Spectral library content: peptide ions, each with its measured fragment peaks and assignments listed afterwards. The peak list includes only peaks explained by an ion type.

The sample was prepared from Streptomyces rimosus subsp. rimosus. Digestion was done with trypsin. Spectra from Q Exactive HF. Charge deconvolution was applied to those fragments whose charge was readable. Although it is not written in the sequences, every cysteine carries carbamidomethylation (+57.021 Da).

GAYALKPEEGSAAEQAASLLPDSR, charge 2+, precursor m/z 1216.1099
pic 175.118 intensité 15 y1+
pic 235.108 intensité 16 internal-AY
pic 242.187 intensité 60 internal-LK
pic 262.152 intensité 147 y2+
pic 292.130 intensité 147 b3+
pic 335.172 intensité 52 a4+
pic 363.168 intensité 336 b4+
pic 448.257 intensité 105 a5+
pic 474.233 intensité 91 y4+
pic 476.252 intensité 121 b5+
pic 587.316 intensité 31 y5+
pic 701.397 intensité 23 b7+
pic 787.433 intensité 26 y7+
pic 858.467 intensité 17 y8+
pic 914.442 intensité 13 y18++
pic 929.502 intensité 11 y9+
pic 959.490 intensité 21 b9+
pic 1057.562 intensité 27 y10+
pic 1186.609 intensité 12 y11+
pic 1257.642 intensité 28 y12+
pic 1328.677 intensité 23 y13+
pic 1415.716 intensité 14 y14+
pic 1472.734 intensité 80 y15+
pic 1601.770 intensité 26 y16+
pic 1730.826 intensité 13 y17+
pic 1809.852 intensité 39 y18-H2O+
pic 1827.878 intensité 999 y18+
pic 1955.971 intensité 136 y19+
pic 2431.224 intensité 343 p+
P(correct): 0.99

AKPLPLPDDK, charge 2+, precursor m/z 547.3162
pic 84.082 intensité 97 immonium K-NH3
pic 86.097 intensité 47 immonium L/I
pic 129.103 intensité 999 y1-H2O+
pic 130.087 intensité 13 y1-NH3+
pic 147.113 intensité 54 y1+
pic 183.114 intensité 28 b2-NH3+
pic 200.140 intensité 126 b2+
pic 262.140 intensité 144 y2+
pic 280.167 intensité 13 b3-NH3+
pic 308.198 intensité 41 internal-PLP
pic 328.115 intensité 34 internal-PDD
pic 377.171 intensité 17 y3+
pic 421.283 intensité 33 internal-PLPL
pic 423.225 intensité 41 internal-PLPD
pic 456.209 intensité 46 y4-H2O+
pic 474.221 intensité 424 y4+
pic 538.255 intensité 35 internal-PLPDD
pic 587.309 intensité 13 y5+
pic 666.353 intensité 17 y6-H2O+
pic 684.358 intensité 605 y6+
pic 797.447 intensité 42 y7+
pic 894.496 intensité 307 y8+
P(correct): 0.99

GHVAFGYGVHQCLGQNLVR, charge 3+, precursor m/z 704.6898
pic 167.093 intensité 214 a2+
pic 175.120 intensité 249 y1+
pic 195.088 intensité 999 b2+
pic 294.157 intensité 359 b3+
pic 318.183 intensité 33 internal-VAF
pic 365.193 intensité 103 b4+
pic 512.268 intensité 62 b5+
pic 686.402 intensité 169 y6+
pic 732.350 intensité 54 b7+
pic 799.481 intensité 112 y7+
pic 888.442 intensité 43 b9+
pic 959.505 intensité 510 y8+
pic 1087.571 intensité 418 y9+
pic 1224.630 intensité 634 y10+
pic 1380.720 intensité 64 y12+
pic 1600.795 intensité 152 y14+
pic 1747.873 intensité 344 y15+
pic 1818.909 intensité 467 y16+
P(correct): 0.99

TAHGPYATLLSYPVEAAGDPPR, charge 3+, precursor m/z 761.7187
pic 169.134 intensité 183 internal-PV-CO
pic 175.119 intensité 190 y1+
pic 197.129 intensité 147 internal-PV
pic 201.124 intensité 49 internal-LS
pic 215.139 intensité 42 internal-TL
pic 272.173 intensité 60 y2+
pic 326.171 intensité 114 internal-PVE
pic 351.216 intensité 49 y3-H2O+
pic 369.225 intensité 999 y3+
pic 541.277 intensité 51 y5+
pic 612.313 intensité 90 y6+
pic 683.347 intensité 130 y7+
pic 698.324 intensité 67 b7+
pic 781.366 intensité 192 b8-H2O+
pic 799.372 intensité 125 b8+
pic 812.390 intensité 191 y8+
pic 894.448 intensité 137 b9-H2O+
pic 911.461 intensité 57 y9+
pic 912.457 intensité 193 b9+
pic 1008.513 intensité 455 y10+
pic 1094.565 intensité 295 b11-H2O+
pic 1112.571 intensité 89 b11+
pic 1171.583 intensité 50 y11+
pic 1257.631 intensité 75 b12-H2O+
pic 1258.620 intensité 126 y12+
pic 1275.648 intensité 83 b12+
P(correct): 0.99